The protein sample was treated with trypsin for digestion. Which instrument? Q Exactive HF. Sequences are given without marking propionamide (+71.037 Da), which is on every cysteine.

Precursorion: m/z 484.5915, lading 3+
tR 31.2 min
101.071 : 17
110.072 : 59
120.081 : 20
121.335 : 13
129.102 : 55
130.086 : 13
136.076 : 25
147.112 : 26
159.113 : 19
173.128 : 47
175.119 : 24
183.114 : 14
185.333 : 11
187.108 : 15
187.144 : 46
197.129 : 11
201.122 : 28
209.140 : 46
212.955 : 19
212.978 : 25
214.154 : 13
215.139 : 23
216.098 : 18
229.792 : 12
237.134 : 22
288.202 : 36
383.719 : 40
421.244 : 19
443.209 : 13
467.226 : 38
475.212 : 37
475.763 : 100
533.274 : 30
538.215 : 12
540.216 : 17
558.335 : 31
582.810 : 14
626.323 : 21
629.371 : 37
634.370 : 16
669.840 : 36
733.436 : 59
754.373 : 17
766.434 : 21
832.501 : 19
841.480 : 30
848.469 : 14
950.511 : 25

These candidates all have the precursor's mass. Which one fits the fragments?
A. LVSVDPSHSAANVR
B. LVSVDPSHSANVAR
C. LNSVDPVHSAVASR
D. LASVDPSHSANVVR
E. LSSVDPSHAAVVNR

Candidate E. The number of matched b and y ions is 2 for A, 2 for B, 3 for C, 3 for D and 12 for E.

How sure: 99%
Fragment matches:
y1: 175.119
y5: 558.335
y6: 629.371
y7: 766.434
y7^2+: 383.719
y9: 950.511
y9^2+: 475.763
y10^2+: 533.274
y11^2+: 582.810
y12^2+: 626.323
y13^2+: 669.840
b2: 201.122
b2-H2O: 183.114
a2: 173.128
int(SV-CO): 159.113
int(SV): 187.108
H immonium: 110.072